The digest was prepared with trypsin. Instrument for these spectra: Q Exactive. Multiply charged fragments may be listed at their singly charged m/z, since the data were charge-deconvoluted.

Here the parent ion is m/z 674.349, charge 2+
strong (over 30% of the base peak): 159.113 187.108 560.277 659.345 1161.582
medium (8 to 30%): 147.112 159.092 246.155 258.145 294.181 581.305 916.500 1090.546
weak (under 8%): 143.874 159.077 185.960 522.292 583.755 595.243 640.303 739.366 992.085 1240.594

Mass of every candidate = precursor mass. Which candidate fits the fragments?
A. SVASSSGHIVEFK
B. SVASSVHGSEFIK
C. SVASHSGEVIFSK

A fits best. Tally of matched b and y ions: 9 for A, 7 for B and 6 for C.

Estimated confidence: 99%
Identified fragments: 159.11 = a2, 187.11 = b2, 1161.58 = y11, 294.18 = y2, 147.11 = y1, 581.31 = y11^2, 258.15 = b3, 1090.55 = y10, 916.50 = y8, 159.08 = internal-AS, 522.29 = y4